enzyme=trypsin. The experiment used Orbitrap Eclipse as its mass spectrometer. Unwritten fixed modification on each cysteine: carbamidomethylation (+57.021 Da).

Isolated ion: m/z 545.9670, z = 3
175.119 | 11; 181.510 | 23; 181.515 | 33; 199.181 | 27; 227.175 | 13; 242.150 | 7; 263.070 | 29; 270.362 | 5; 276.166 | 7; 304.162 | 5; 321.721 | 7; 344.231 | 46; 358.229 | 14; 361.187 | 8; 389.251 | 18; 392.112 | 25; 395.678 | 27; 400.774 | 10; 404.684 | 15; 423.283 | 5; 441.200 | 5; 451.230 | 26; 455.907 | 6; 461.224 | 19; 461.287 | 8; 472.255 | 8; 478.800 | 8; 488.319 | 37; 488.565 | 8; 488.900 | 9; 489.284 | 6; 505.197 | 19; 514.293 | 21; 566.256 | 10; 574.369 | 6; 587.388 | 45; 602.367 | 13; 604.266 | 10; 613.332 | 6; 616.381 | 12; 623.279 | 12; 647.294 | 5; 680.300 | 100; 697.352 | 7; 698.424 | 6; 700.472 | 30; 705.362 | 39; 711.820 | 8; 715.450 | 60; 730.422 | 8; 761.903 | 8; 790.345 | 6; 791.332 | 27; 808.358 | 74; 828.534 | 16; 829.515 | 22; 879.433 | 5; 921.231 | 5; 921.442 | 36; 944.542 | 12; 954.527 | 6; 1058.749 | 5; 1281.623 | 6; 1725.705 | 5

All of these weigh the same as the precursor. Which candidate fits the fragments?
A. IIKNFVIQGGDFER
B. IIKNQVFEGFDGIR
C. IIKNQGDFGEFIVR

A, peptide IIKNFVIQGGDFER.

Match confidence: almost certain
Fragment annotation: 175.119 -> y1 | 199.181 -> a2 | 227.175 -> b2 | 242.150 -> int. IQ | 304.162 -> y2 | 358.229 -> b6^2 | 361.187 -> int. NFV | 395.678 -> y7-H2O^2 | 404.684 -> y7^2 | 451.230 -> y3 | 461.224 -> y8^2 | 478.800 -> b8^2 | 489.284 -> int. KNFV | 566.256 -> y4 | 616.381 -> b5 | 623.279 -> y5 | 680.300 -> y6 | 698.424 -> b6-NH3 | 705.362 -> y12^2 | 715.450 -> b6 | 761.903 -> y13^2 | 790.345 -> y7-H2O | 791.332 -> y7-NH3 | 808.358 -> y7 | 828.534 -> b7 | 921.442 -> y8 | 1281.623 -> y11